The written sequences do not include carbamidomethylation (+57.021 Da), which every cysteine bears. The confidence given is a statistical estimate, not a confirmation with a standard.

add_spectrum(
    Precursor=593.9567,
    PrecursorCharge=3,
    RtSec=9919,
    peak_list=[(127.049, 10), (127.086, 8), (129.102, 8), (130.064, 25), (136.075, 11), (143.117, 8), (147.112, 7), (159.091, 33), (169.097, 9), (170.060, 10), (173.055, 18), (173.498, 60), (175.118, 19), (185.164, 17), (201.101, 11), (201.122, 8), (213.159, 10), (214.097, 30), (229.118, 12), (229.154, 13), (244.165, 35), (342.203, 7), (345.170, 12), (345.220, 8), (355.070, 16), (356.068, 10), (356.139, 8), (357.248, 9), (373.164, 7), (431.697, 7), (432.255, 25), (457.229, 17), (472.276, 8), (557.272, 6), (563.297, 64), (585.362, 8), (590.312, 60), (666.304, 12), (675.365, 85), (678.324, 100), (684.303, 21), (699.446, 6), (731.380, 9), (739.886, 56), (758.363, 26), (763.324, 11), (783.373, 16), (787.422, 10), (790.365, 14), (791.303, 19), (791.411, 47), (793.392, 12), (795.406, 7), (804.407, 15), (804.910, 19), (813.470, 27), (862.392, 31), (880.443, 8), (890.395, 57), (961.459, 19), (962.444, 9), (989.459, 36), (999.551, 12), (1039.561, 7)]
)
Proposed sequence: no confident match

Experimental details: The sample was obtained from Mus musculus. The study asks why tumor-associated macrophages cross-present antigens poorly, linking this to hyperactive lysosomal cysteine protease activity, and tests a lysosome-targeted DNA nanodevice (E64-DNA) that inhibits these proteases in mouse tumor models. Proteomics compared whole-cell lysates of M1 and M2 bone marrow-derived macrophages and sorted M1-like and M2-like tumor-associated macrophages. Digestion was done with trypsin. Precursors were fragmented using HCD; instrument: Orbitrap Fusion Lumos.